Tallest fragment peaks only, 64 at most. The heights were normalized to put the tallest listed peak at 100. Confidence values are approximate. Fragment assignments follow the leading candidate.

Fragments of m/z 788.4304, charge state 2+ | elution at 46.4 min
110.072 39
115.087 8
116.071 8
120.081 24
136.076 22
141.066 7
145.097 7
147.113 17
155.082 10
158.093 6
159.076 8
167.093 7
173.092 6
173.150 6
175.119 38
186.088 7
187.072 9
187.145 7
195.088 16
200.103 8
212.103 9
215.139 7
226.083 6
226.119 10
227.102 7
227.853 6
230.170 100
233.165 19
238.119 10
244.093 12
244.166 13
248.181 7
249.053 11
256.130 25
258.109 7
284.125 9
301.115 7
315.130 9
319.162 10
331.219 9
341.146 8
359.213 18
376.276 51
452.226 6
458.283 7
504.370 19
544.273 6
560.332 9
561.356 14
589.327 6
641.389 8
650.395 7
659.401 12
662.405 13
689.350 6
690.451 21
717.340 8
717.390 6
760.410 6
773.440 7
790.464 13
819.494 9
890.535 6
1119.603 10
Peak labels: 376.28 (y1), 561.36 (y4), 662.41 (y5), 790.46 (y6), 173.09 (b2), 773.44 (y6-NH3), 155.08 (b2-H2O), 256.13 (b3-H2O), 145.10 (a2), 230.17 (tag ion)
Peptide: ATTIENGVQTGGAK(tmt) [90%]
Modified residues: a TMT 6/10/11-plex tag on K14
Elemental formula: C63[13C]4H115N18[15N]O24
Explained intensity: 30%
Order not shown by the fragments: A1-T2, T3-V8, G11-A13

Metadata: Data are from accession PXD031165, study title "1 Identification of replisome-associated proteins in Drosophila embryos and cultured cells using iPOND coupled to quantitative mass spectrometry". Sample source (organism): Drosophila melanogaster. iPOND (isolation of proteins on nascent DNA) coupled to TMT quantitative proteomics was used to identify replication fork-associated proteins in post-MZT Drosophila embryos and cultured S2 cells. EdU pulse-labelled samples were compared with thymidine chase controls across biological replicates multiplexed in one TMT experiment per system. Conditions of this sample: extract: iPOND streptavidin pull-down of EdU-labelled nascent chromatin; multiplexed conditions: EdU pulse and thymidine chase replicates. The protease here was trypsin. Fragmentation by HCD.